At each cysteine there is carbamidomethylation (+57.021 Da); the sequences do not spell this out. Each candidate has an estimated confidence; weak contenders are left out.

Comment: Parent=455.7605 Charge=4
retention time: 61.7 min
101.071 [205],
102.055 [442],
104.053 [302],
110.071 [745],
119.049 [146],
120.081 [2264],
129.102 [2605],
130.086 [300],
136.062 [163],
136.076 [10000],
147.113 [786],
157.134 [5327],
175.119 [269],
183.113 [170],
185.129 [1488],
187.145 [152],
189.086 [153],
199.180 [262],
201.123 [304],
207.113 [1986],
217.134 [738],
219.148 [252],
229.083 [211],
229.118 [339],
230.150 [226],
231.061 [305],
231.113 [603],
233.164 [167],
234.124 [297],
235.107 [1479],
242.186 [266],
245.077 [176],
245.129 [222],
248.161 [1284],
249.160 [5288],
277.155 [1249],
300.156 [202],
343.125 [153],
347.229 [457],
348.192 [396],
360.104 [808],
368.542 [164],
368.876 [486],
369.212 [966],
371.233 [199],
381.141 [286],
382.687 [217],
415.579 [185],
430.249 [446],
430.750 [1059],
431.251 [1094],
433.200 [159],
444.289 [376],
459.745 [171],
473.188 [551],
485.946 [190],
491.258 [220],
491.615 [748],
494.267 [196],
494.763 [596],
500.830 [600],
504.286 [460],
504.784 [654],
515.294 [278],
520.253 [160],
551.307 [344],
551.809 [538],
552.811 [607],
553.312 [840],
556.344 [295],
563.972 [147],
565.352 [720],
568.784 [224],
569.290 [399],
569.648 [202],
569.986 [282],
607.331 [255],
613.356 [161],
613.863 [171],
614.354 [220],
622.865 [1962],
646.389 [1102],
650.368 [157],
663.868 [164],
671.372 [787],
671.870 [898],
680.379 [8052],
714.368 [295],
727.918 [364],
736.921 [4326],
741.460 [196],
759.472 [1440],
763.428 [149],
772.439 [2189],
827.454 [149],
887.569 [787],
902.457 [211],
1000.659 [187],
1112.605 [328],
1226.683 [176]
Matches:
  LYALDDELKLGNKVTK (very high, 99%)
PTMs: none
Matched intensity: 76%
Bonds covered: 13 of 15
Measured neutral mass: 1819.013 Da
Fragment assignments:
y1: 147.11
y2: 248.16
y3: 347.23
y6: 646.39
y7: 759.47
y8: 887.57
y8++: 444.29
y9: 1000.66
y9++: 500.83
y10++: 565.35
y11++: 622.87
y11+++: 415.58
y12++: 680.38
y13++: 736.92
y13+++: 491.62
y14++: 772.44
y14+++: 515.29
y15+++: 569.65
b2: 277.16
b3: 348.19
y1-H2O: 129.10
y1-NH3: 130.09
y2-H2O: 230.15
y7-H2O: 741.46
y7-H2O++: 371.23
y10-H2O++: 556.34
y11-H2O++: 613.86
y11-NH3++: 614.35
y12-H2O++: 671.37
y12-NH3++: 671.87
y13-H2O++: 727.92
y14-H2O++: 763.43
b11-H2O++: 607.33
a2: 249.16
internal AL-CO: 157.13
internal VT-H2O: 183.11
internal AL: 185.13
internal VT: 201.12
internal YA-CO: 207.11
internal LD: 229.12
internal DD: 231.06
internal YA: 235.11
internal LK: 242.19
internal DE: 245.08
internal ALD: 300.16
internal DDE: 360.10
internal LDDE: 473.19
immonium E: 102.06
immonium Y: 136.08
y15+++ isotope: 569.99

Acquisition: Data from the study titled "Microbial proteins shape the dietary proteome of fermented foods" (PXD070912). The sample: material: tempeh; extract: SDS lysate, S-Trap tryptic peptides. Protein cleavage by trypsin. Instrument used: Orbitrap Exploris 480. Fragmentation used: HCD.